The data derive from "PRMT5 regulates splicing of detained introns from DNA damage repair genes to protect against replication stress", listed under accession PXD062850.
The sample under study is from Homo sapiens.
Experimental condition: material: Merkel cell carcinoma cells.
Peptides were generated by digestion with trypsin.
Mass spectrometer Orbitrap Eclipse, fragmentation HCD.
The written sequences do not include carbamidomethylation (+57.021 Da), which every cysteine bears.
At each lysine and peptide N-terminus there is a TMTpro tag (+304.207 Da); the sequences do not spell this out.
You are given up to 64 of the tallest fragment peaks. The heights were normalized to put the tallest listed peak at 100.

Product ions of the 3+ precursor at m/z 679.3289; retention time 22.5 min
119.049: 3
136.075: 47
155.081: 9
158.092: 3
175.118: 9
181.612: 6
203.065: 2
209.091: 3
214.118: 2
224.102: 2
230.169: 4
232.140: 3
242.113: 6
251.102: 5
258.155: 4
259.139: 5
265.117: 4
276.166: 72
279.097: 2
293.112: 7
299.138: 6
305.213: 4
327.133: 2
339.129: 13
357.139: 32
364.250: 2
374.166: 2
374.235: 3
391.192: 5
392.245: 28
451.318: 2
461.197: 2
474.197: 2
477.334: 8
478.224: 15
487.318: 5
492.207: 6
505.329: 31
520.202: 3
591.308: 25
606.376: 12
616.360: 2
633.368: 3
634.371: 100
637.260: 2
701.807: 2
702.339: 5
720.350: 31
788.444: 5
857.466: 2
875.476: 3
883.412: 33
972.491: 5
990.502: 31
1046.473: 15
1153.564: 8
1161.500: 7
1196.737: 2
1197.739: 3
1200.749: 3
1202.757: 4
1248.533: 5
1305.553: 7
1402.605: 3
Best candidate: SIEPGSDYYELSDTR
Chance of being right: 0.99
Modifications: only the fixed ones; Formula: C82[13C]7H135N19[15N]2O33; Error: -2.8 ppm; Intensity explained: 91%; Bonds covered: 14 of 14; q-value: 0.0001; Protein: Microtubule-associated protein 2 (MAP2, P11137); Taxon: Homo sapiens
Interpreted peaks:
imm(Y): 136.075
PG internal: 155.081
y1-NH3: 158.092
y1: 175.118
SD internal: 203.065
PGS-H2O internal: 224.102
PGS internal: 242.113
DY-CO internal: 251.102
y2-H2O: 258.155
y2-NH3: 259.139
YE-CO internal: 265.117
y2: 276.166
DY internal: 279.097
YE internal: 293.112
YY-CO internal: 299.138
whole tag: 305.213
YY internal: 327.133
PGSD internal: 357.139
a1: 364.250
y3-NH3: 374.166
y3: 391.192
b1: 392.245
y4-NH3: 461.197
a2: 477.334
y4: 478.224
b2-H2O: 487.318
b2: 505.329
PGSDY internal: 520.202
y5: 591.308
a3: 606.376
b3-H2O: 616.360
b3: 634.371
y12++: 701.807
y6-H2O: 702.339
y6: 720.350
b5: 788.444
b6-H2O: 857.466
b6: 875.476
y7: 883.412
b7-H2O: 972.491
b7: 990.502
y8: 1046.473
b8: 1153.564
y9: 1161.500
y10: 1248.533
y11: 1305.553
y12: 1402.605